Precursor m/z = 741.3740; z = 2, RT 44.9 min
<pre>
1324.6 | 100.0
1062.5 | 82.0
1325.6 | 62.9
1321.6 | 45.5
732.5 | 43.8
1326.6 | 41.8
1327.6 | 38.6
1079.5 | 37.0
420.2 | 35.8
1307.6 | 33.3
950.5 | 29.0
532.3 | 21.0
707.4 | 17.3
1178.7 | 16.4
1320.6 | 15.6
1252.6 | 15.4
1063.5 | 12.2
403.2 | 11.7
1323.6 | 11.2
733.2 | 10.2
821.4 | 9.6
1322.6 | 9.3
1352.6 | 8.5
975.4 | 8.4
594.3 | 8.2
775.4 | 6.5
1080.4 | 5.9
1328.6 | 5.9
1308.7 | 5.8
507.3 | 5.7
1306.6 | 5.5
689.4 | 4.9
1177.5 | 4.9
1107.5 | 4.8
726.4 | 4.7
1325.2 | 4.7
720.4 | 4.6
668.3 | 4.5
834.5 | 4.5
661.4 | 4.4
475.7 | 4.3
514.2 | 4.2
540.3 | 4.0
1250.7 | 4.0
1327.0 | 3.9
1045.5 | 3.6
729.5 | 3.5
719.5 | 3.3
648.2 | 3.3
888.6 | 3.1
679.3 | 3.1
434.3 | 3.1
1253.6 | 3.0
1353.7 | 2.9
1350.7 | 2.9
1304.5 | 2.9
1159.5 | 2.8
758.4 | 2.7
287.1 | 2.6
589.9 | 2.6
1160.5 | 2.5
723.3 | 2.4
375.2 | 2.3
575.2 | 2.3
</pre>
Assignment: (+304.21)-DSSINEEVER, 99%
Modified residues: a TMTpro tag on the N-terminus; Elemental formula: C54[13C]7H101N15[15N]2O25; Calculated mass: 1480.7330 Da; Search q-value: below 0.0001; Protein: UvrABC system protein B (uvrB, A0ABY3WVB4); Location: 121-130; Observed mass: 1480.733 Da
Marked peaks:
y3	403.2
y4	532.3
y5	661.4
y6	775.4
y7	888.6
y8	975.4
y9	1062.5
b1	420.2
b2	507.3
b3	594.3
b4	707.4
b5	821.4
b6	950.5
b7	1079.5
b8	1178.7
b9	1307.6
y2-NH3	287.1
y4-H2O	514.2
y6-NH3	758.4
y9-NH3	1045.5
b4-H2O	689.4
a4	679.3
p-H2O^2+	732.5
p-NH3^2+	733.2
y9 iso1	1063.5
b7 iso1	1080.4
b9 iso1	1308.7

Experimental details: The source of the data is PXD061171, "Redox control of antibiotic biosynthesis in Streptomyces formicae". Organism of origin: Streptomyces formicae. Recorded for this sample: material: whole-cell biomass; medium: SFM agar; time: 5 days growth. The proteins underwent trypsin digestion. Peptides were fragmented with CID and the spectra were recorded on Orbitrap Eclipse. Fragments were measured at unit resolution, so match them within 0.5 m/z.